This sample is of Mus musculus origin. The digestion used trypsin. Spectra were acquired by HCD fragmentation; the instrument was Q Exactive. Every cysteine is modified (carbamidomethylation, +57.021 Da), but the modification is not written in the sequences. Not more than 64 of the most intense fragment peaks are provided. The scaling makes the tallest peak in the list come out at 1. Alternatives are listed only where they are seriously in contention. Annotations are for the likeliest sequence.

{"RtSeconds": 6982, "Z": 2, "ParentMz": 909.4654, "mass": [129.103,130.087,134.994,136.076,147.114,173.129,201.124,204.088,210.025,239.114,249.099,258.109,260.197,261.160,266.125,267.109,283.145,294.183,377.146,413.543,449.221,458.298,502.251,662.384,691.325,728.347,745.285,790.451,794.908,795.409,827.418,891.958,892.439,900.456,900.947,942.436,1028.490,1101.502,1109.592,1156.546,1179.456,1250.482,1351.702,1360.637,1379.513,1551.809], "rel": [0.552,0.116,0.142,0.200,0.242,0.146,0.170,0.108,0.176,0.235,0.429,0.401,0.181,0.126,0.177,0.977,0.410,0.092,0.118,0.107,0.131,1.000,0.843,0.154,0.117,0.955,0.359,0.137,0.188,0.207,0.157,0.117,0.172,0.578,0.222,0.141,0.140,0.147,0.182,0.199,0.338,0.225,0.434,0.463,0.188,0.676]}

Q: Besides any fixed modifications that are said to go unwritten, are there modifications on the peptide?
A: Yes, the peptide bears deamidation on Q2.

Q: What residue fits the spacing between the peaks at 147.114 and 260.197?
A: It works out to 113.083, which fits leucine or isoleucine (L/I) (residue mass 113.084).

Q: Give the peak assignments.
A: 129.103 y1-H2O | 130.087 y1-NH3 | 136.076 imm. Y | 147.114 y1 | 173.129 int SL-CO | 201.124 int SL | 239.114 a2 | 249.099 b2-H2O | 260.197 y2 | 267.109 b2 | 449.221 b4-H2O | 458.298 y4 | 662.384 y6 | 691.325 b7-H2O | 790.451 y7 | 827.418 b16-H2O(2+) | 900.456 p-H2O(2+) | 900.947 p-NH3(2+) | 1028.490 b10 | 1109.592 y10 | 1156.546 b11 | 1351.702 y13 | 1360.637 b13 | 1551.809 y15

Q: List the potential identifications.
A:
1. HQ[Deamidated]SLGGQYGVQGFPTIK, 95%

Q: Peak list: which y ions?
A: y1, y2, y4, y6, y7, y10, y13 and y15.

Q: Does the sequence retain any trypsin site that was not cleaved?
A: None present.

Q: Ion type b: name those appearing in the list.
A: b2, b10, b11 and b13.